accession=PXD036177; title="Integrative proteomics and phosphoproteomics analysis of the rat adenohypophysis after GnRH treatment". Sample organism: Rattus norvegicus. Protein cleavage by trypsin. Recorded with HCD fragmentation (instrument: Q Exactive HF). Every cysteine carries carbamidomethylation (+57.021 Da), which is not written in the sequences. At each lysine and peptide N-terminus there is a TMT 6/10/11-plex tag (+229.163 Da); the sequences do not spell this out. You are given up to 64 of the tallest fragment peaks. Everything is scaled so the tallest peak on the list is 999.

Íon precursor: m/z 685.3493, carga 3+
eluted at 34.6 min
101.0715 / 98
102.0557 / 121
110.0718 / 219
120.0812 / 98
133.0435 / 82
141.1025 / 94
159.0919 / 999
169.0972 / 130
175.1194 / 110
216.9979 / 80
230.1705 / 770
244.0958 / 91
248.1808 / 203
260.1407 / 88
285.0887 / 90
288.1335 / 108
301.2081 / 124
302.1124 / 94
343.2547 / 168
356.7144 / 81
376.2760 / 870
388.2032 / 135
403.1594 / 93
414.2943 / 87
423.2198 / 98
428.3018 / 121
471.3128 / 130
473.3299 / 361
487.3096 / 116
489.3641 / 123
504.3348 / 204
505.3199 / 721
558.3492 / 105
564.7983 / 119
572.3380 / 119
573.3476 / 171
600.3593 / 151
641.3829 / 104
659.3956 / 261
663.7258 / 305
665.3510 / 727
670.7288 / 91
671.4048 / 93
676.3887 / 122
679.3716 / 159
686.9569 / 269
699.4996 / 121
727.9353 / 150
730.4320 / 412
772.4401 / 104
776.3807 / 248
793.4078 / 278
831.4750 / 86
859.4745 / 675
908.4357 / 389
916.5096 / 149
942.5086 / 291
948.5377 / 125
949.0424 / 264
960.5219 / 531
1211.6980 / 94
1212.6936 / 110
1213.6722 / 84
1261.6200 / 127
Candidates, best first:
1) LQSTAETWDQCEK, probability 99%
Modifications: only the fixed ones; Calculated mass: 2053.0192 Da; Precursor error: +3.3 ppm; Intensity explained: 63%; Cleavages seen: 12 of 12; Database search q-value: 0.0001; Protein's organism: Rattus norvegicus; Precursor neutral mass: 2053.026 Da
Fragment ions:
101.0715 / 98 "Q immonium"
102.0557 / 121 "E immonium"
110.0718 / 219 "n/a"
120.0812 / 98 "n/a"
133.0435 / 82 "C(cam) immonium"
141.1025 / 94 "n/a"
159.0919 / 999 "W immonium"
169.0972 / 130 "n/a"
175.1194 / 110 "n/a"
216.9979 / 80 "n/a"
230.1705 / 770 "cleaved tag"
244.0958 / 91 "n/a"
248.1808 / 203 "n/a"
260.1407 / 88 "internal-TW-CO"
285.0887 / 90 "n/a"
288.1335 / 108 "internal-TW"
301.2081 / 124 "n/a"
302.1124 / 94 "internal-WD"
343.2547 / 168 "b1"
356.7144 / 81 "n/a"
376.2760 / 870 "y1"
388.2032 / 135 "y4-H2O^2"
403.1594 / 93 "internal-TWD"
414.2943 / 87 "n/a"
423.2198 / 98 "n/a"
428.3018 / 121 "n/a"
471.3128 / 130 "b2"
473.3299 / 361 "n/a"
487.3096 / 116 "y2-H2O"
489.3641 / 123 "n/a"
504.3348 / 204 "n/a"
505.3199 / 721 "y2"
558.3492 / 105 "b3"
564.7983 / 119 "n/a"
572.3380 / 119 "n/a"
573.3476 / 171 "n/a"
600.3593 / 151 "n/a"
641.3829 / 104 "b4-H2O"
659.3956 / 261 "b4"
663.7258 / 305 "n/a"
665.3510 / 727 "y3"
670.7288 / 91 "n/a"
671.4048 / 93 "n/a"
676.3887 / 122 "n/a"
679.3716 / 159 "n/a"
686.9569 / 269 "n/a"
699.4996 / 121 "n/a"
727.9353 / 150 "n/a"
730.4320 / 412 "b5"
772.4401 / 104 "n/a"
776.3807 / 248 "y4-NH3"
793.4078 / 278 "y4"
831.4750 / 86 "a6"
859.4745 / 675 "b6"
908.4357 / 389 "y5"
916.5096 / 149 "n/a"
942.5086 / 291 "b7-H2O"
948.5377 / 125 "n/a"
949.0424 / 264 "n/a"
960.5219 / 531 "b7"
1211.6980 / 94 "n/a"
1212.6936 / 110 "n/a"
1213.6722 / 84 "n/a"
1261.6200 / 127 "b9"